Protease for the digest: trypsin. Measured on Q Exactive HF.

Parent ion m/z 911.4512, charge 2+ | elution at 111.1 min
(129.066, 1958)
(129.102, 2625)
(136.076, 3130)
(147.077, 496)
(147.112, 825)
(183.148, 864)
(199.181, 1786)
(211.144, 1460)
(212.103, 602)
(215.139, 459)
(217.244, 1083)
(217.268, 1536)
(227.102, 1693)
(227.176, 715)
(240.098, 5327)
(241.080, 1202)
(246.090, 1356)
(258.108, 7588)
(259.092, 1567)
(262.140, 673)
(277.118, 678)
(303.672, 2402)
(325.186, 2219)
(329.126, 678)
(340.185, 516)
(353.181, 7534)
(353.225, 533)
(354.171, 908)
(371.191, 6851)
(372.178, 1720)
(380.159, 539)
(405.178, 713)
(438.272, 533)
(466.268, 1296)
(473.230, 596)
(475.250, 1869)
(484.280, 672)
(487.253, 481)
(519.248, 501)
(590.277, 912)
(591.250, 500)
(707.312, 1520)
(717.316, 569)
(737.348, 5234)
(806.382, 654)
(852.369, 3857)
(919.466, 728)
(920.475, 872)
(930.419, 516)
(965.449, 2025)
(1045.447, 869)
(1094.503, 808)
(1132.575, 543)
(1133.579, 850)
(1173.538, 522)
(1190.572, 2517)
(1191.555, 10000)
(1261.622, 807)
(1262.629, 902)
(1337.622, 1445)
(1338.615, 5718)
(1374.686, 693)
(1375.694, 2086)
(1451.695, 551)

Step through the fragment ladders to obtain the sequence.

The precursor is at m/z 911.4512, its charge is 2+, and its neutral mass is 1820.888 Da.

y ions: C-terminus first, starting mass water plus a proton (19.018):
y1 147.112: +128.094 = K
y2 262.140: +115.028 = D
y4 475.250: +213.110 = a gap consistent with G + R, or N + V
y5 590.277: +115.027 = D
y6 737.348: +147.071 = F
y7 852.369: +115.021 = tentatively D
y8 965.449: +113.080 = L/I
y9 1094.503: +129.054 = E
y10 1191.555: +97.052 = P
y11 1338.615: +147.060 = F
y12 1451.695: +113.080 = L/I
The last y ion falls 370.20 short of MH+, which corresponds to a stretch that the mass alone does not identify

b ions in order from the N-terminus, measured from a proton (1.007):
b2 258.108: +257.101 = a gap consistent with A + W, or C(+57.02) + P, or E + Q
b3 371.191: +113.083 = L/I
b4 484.280: +113.089 = L/I

Together the steps give (257.101 Da)LLFPEL(115.021 Da)FD(213.110 Da)DK, with each open stretch written as its mass. Mass does not tell L from I, so L stands for either.

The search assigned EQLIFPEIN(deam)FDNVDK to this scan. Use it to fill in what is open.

257.101: EQ, 257.101 by calculation
115.021: N(deam), 115.027 by calculation
213.110: NV, 213.111 by calculation
The whole peptide comes to 1820.883 Da, against 1820.888 measured.

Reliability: firm
What each peak is: 129.102 is y1-H2O, 147.112 is y1, 199.181 is int(LI-CO), 227.102 is int(PE), 227.176 is int(LI), 240.098 is b2-H2O, 241.080 is b2-NH3, 258.108 is b2, 262.140 is y2, 340.185 is int(PEI), 353.181 is b3-H2O, 354.171 is b3-NH3, 371.191 is b3, 466.268 is b4-H2O, 475.250 is y4, 484.280 is b4, 487.253 is int(IFPE), 590.277 is y5, 737.348 is y6, 852.369 is y7, 965.449 is y8, 1094.503 is y9, 1173.538 is y10-H2O, 1191.555 is y10, 1338.615 is y11, 1451.695 is y12